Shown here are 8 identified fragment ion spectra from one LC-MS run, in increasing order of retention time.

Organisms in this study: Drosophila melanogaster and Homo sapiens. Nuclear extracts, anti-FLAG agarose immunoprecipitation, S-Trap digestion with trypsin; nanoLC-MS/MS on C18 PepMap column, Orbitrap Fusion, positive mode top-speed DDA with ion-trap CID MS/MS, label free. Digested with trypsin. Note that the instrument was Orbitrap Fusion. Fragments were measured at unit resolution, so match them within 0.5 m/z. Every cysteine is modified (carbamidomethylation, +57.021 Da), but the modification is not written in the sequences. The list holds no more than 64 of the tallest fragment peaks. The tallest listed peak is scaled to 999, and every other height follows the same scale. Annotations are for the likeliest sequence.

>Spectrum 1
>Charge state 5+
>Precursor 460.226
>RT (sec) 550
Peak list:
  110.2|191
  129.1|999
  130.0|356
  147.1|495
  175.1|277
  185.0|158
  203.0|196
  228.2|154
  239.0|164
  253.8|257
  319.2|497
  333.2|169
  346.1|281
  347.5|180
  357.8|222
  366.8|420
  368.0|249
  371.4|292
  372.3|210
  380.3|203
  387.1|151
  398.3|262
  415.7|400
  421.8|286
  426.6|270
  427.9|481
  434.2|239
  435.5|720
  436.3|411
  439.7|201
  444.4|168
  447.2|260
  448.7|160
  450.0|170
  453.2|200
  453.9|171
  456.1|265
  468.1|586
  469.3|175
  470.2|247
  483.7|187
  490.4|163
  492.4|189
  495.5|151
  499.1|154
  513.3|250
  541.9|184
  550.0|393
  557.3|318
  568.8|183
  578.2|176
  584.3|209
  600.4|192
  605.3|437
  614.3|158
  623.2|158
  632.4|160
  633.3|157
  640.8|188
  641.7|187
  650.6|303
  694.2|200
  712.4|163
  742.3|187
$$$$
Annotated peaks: 110.2: imm. H, 129.1: a(1) or y(1)-H2O, 147.1: y(1), 228.2: a(2) or y(2)-H2O, 333.2: y(3), 468.1: b(4) or b(12)(3+), 470.2: y(4), 492.4: b(8)(2+), 550.0: b(9)(2+), 557.3: y(5), 600.4: y(11)(2+), 605.3: b(5), 650.6: b(11)(2+), 694.2: y(6), 742.3: b(6)
Suggested sequence: RVPDHHQLDSDTTTHSHSVK, probability 99%

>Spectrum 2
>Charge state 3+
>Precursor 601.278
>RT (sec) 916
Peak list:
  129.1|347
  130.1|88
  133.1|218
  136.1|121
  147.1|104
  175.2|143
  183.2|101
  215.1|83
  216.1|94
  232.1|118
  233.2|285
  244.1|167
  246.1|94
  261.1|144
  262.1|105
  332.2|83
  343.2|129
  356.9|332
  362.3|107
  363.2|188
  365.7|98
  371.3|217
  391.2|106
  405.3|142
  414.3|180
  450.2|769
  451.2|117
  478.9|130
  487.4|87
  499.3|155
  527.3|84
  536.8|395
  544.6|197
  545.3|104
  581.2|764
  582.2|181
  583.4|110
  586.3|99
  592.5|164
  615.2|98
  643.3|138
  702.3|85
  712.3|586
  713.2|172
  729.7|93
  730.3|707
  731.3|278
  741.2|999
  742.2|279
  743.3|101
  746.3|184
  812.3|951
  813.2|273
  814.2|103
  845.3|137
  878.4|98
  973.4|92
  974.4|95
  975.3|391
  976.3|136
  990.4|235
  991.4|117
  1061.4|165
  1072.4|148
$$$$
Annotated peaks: 136.1: imm. Y, 175.2: y(1), 262.1: y(2), 363.2: y(3), 365.7: b(8)(2+), 371.3: y(6)(2+), 405.3: b(9)-H2O(2+), 414.3: b(9)(2+), 450.2: y(4), 451.2: y(4) isotope, 499.3: b(5), 536.8: y(9)(2+), 581.2: y(5), 582.2: y(5) isotope, 586.3: b(6), 643.3: b(7), 712.3: b(8)-H2O, 713.2: b(8)-H2O isotope, 730.3: b(8), 731.3: b(8) isotope, 741.2: y(6), 742.2: y(6) isotope, 812.3: y(7), 813.2: y(7) isotope, 975.3: y(8), 976.3: y(8) isotope, 990.4: b(10), 991.4: b(10) isotope, 1061.4: b(11), 1072.4: y(9)
Suggested sequence: KLDAASGSPYACMSTSR, probability 99%

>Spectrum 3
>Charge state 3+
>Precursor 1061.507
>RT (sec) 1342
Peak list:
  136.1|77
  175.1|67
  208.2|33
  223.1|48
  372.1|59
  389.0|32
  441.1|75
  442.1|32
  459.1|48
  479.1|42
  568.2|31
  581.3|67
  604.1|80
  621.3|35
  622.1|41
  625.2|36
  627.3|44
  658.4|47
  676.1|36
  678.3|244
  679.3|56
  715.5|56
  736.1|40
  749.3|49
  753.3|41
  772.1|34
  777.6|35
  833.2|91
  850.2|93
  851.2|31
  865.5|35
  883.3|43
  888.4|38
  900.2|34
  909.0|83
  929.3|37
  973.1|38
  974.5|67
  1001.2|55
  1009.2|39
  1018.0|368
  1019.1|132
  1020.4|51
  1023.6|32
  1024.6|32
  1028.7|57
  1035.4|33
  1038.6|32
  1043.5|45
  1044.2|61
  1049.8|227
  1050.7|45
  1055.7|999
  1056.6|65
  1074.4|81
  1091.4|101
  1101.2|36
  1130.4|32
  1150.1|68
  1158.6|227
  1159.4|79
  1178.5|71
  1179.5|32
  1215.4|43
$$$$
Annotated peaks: 136.1: imm. Y, 175.1: y(1), 372.1: b(3)-NH3, 459.1: b(4)-NH3, 581.3: y(5), 621.3: b(5)-H2O, 622.1: b(5)-NH3, 678.3: y(6), 679.3: y(6) isotope, 715.5: y(15)(2+), 753.3: b(6), 850.2: b(7)-NH3, 851.2: b(7)-NH3 isotope, 865.5: y(18)(2+), 909.0: y(19)(2+), 974.5: y(20)(2+), 1018.0: y(21)(2+), 1035.4: b(9), 1055.7: precursor-H2O(3+), 1074.4: y(22)(2+) or y(12)-NH3, 1091.4: y(12), 1158.6: y(24)(2+), 1178.5: y(13), 1179.5: y(13) isotope, 1215.4: y(25)(2+)
Suggested sequence: QPYSYNNPAISMSSVNNHSGGGGNAPPPLVR, probability 99%

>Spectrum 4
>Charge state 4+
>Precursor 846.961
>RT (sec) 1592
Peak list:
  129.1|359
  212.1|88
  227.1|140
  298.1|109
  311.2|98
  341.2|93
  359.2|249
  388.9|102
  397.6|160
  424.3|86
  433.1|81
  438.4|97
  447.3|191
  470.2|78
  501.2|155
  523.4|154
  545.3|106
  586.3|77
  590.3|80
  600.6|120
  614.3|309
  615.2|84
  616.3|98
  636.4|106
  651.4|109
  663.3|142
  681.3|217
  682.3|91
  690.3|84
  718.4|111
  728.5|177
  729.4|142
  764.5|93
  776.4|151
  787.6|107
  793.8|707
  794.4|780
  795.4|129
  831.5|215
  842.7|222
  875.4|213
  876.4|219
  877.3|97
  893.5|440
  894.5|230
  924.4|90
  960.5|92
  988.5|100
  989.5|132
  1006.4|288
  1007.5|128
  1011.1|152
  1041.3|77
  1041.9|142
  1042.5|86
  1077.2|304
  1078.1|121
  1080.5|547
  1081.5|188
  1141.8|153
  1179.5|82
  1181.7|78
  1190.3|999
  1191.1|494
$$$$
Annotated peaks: 129.1: y(1)-H2O, 341.2: b(6)(2+), 359.2: y(3), 397.6: b(7)(2+), 447.3: b(8)(2+), 470.2: y(4)-NH3, 616.3: y(5), 636.4: y(11)(2+), 663.3: b(6)-H2O, 681.3: b(6), 682.3: b(6) isotope, 728.5: y(13)(2+), 729.4: y(6), 776.4: b(7)-H2O, 793.8: y(21)(3+), 794.4: b(7), 795.4: b(7) isotope, 842.7: precursor-H2O(4+), 875.4: b(8)-H2O, 876.4: y(7), 877.3: y(7) isotope, 893.5: b(8), 894.5: b(8) isotope, 960.5: y(17)(2+), 988.5: b(9)-H2O, 989.5: y(8), 1006.4: b(9), 1007.5: b(9) isotope, 1041.3: y(18)(2+), 1077.2: y(19)(2+), 1080.5: b(29)(3+), 1141.8: b(21)(2+) or y(20)(2+), 1190.3: y(21)(2+)
Suggested sequence: ELKPNVLVIPEAYTKPHPSAPNLFIEQPDK, probability 99%

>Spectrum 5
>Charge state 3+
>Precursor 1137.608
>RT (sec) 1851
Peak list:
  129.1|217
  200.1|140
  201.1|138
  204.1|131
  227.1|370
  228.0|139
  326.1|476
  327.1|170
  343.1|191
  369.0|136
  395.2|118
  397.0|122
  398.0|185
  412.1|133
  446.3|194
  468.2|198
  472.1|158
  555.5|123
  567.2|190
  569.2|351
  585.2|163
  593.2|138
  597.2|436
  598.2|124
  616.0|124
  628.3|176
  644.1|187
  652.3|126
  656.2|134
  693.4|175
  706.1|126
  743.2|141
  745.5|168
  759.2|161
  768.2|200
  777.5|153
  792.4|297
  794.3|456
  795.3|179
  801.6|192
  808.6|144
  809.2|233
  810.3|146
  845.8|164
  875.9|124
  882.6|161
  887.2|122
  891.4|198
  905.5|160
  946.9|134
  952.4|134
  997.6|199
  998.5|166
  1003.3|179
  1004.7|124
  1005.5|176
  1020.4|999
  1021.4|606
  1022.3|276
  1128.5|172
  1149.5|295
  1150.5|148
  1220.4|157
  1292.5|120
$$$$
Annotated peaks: 326.1: y(3)-NH3, 343.1: y(3), 446.3: b(9)(2+), 472.1: y(4), 569.2: y(5), 693.4: b(7), 792.4: b(8), 794.3: y(7), 795.3: y(7) isotope, 882.6: y(16)(2+), 891.4: b(9), 1004.7: b(10), 1020.4: y(9), 1021.4: y(9) isotope, 1149.5: y(10), 1150.5: y(10) isotope, 1220.4: y(11)
Suggested sequence: VAKPTPVVVIAQSEDLFPEVAAEPEPQPEPVK, probability 90%

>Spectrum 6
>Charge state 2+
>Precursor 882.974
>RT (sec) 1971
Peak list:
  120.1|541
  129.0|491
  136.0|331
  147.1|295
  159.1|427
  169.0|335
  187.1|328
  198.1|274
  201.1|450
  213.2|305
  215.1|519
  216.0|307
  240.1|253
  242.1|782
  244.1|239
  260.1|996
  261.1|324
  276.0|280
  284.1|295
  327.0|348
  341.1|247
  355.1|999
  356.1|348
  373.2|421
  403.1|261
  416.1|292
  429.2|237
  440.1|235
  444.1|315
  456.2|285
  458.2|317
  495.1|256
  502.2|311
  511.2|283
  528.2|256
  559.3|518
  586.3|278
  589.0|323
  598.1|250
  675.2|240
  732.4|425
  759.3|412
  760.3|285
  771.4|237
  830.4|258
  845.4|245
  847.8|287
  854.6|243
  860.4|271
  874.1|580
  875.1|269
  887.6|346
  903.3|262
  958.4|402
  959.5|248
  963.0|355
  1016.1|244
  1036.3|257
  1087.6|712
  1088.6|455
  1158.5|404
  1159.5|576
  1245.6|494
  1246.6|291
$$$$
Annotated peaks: 120.1: imm. F, 129.0: y(1)-H2O, 147.1: y(1), 159.1: b(2), 242.1: y(2)-H2O or b(3)-H2O, 260.1: y(2) or b(3), 355.1: b(4)-H2O or y(3)-H2O, 373.2: y(3) or b(4), 416.1: y(8)(2+), 444.1: y(4), 502.2: b(5)-H2O, 559.3: y(5), 759.3: y(7), 830.4: y(8), 874.1: precursor-H2O(2+), 958.4: y(9), 959.5: y(9) isotope, 1087.6: y(10), 1088.6: y(10) isotope, 1158.5: y(11), 1245.6: y(12), 1246.6: y(12) isotope
Suggested sequence: SATIFSAEQATVDAILK, probability 98%

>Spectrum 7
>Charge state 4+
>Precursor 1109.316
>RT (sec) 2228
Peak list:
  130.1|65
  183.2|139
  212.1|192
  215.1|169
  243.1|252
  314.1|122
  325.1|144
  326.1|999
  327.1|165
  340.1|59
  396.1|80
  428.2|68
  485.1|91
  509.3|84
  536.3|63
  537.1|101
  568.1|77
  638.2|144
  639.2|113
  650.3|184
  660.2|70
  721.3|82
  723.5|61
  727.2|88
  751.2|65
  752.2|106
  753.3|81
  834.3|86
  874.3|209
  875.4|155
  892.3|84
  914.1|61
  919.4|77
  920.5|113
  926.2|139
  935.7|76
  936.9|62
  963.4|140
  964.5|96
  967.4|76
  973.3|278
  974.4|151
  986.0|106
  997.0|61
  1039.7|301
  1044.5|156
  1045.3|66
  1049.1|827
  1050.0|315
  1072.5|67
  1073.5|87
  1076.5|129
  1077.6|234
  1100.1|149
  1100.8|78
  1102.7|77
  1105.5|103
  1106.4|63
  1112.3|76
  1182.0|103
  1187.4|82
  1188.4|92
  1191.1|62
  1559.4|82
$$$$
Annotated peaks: 130.1: y(1)-NH3, 215.1: a(2) or y(4)(2+), 243.1: b(2) or y(5)(2+), 340.1: b(3), 428.2: y(4), 485.1: y(5), 568.1: b(5), 727.2: y(7), 874.3: y(8), 892.3: b(8), 935.7: y(25)(3+), 963.4: b(9), 964.5: b(9) isotope, 986.0: y(18)(2+), 1039.7: y(28)(3+), 1072.5: y(10), 1076.5: b(10), 1100.1: y(20)(2+), 1187.4: y(11)
Suggested sequence: LEPLDPNIALELPTISNNYKPMPLNQTVMDVVFNQGGSHK, probability 90%

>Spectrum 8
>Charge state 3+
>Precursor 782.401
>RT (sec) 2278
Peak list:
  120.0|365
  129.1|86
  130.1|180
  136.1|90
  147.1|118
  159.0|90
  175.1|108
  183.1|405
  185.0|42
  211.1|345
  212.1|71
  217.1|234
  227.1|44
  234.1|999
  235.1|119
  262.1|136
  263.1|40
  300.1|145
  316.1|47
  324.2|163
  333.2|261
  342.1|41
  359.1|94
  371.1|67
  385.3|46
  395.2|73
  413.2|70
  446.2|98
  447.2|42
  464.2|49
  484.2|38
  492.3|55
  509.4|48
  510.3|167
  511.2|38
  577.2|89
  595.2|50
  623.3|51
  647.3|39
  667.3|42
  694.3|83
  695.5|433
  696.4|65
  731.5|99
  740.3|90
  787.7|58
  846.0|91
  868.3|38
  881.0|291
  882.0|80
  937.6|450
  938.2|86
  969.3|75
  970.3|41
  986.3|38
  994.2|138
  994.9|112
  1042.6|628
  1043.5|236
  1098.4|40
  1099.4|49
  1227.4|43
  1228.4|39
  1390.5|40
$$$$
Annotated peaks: 120.0: imm. F, 129.1: y(1)-H2O, 130.1: y(1)-NH3, 136.1: imm. Y, 147.1: y(1), 159.0: imm. W, 234.1: a(2), 262.1: b(2), 316.1: y(2)-NH3, 333.2: y(2), 342.1: b(3)-NH3, 359.1: b(3), 446.2: y(3), 577.2: y(4), 695.5: y(17)(3+) or y(10)(2+), 731.5: y(11)(2+), 740.3: y(5), 868.3: y(6), 881.0: y(14)(2+), 937.6: y(15)(2+), 994.2: y(16)(2+), 1042.6: y(17)(2+), 1098.4: y(8), 1227.4: y(9), 1228.4: y(9) isotope, 1390.5: y(10)
Suggested sequence: NFPLLADLAYEETKYMLWK, probability 99%